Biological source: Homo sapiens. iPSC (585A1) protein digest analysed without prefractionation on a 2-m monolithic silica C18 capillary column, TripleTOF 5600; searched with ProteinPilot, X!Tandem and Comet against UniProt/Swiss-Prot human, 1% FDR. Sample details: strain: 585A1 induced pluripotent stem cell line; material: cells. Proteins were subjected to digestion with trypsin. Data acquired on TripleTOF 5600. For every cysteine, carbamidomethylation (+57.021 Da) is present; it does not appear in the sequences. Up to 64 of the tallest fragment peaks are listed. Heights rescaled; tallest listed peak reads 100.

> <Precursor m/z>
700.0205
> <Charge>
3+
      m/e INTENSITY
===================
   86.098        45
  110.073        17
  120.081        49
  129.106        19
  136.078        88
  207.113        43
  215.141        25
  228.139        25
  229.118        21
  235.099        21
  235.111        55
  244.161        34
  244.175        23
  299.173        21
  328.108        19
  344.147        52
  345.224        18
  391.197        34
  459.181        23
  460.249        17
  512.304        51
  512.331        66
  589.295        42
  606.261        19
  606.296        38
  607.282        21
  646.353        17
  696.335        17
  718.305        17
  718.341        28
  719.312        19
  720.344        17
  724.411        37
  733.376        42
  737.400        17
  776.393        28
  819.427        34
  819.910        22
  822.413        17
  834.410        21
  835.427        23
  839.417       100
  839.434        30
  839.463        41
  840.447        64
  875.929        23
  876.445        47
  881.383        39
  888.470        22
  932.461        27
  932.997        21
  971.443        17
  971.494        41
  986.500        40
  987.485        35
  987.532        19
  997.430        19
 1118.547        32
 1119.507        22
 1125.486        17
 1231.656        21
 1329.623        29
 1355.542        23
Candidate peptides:
1. YALNYLELFHTSIEQEK (prob. 90%)
Modifications: none; Elemental formula: C97H144N22O30; Theoretical neutral mass: 2097.0419 Da; Cleavages seen: 7 of 16; Protein match: E1A-binding protein p400 (EP400, Q96L91); Location: 2165-2181; Protein's organism: Homo sapiens; Neutral mass: 2097.040 Da; Order taken from the database: Y1-A2, N4-L8, I13-K17
Peak assignments: {"L/I immonium": 86.098, "H immonium": 110.073, "F immonium": 120.081, "Y immonium": 136.078, "a2": 207.113, "b2": 235.111, "int. ALN": 299.173, "int. LNY": 391.197, "b5-H2O": 607.282, "y5": 646.353, "b12-NH3(2+)": 718.341, "y6": 733.376, "y7": 834.410, "b14-NH3(2+)": 839.417, "y14(2+)": 875.929, "y15(2+)": 932.461, "y8": 971.494, "y9": 1118.547}